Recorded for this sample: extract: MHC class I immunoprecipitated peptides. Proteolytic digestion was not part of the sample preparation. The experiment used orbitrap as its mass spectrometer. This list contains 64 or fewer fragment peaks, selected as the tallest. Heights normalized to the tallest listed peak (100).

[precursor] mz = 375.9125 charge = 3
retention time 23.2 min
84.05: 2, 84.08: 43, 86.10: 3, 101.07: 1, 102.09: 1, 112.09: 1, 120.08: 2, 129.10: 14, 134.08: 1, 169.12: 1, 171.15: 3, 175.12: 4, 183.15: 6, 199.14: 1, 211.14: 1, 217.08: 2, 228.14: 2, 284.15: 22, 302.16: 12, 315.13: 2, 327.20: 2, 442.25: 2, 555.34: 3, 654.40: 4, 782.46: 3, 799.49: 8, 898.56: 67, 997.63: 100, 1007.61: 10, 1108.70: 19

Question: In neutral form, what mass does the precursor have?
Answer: Subtract 1.00728 from the m/z and multiply the result by 3: 1124.716 Da.

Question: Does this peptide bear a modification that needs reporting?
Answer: No reportable modification.

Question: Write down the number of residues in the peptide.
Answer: 9 amino acid residues.

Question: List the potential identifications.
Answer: KVVQVIRQR (0.99)

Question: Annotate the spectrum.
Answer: y1 = 175.12, y6 = 799.49, y7 = 898.56, y8 = 997.63, y3-NH3 = 442.25, y4-NH3 = 555.34, y5-NH3 = 654.40, y6-NH3 = 782.46, b2-NH3 = 211.14, VV-CO internal = 171.15, VV internal = 199.14, VQ internal = 228.14, VVQ internal = 327.20, imm. Q-NH3 = 84.05, imm. K-NH3 = 84.08, imm. L/I = 86.10, imm. Q = 101.07, imm. R-NH3 = 112.09

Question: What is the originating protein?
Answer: Large ribosomal subunit protein uL24m (MRPL24, Q96A35), residues 75 to 83.

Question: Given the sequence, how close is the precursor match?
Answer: A theoretical m/z of 375.9120 puts the error at +1.3 ppm.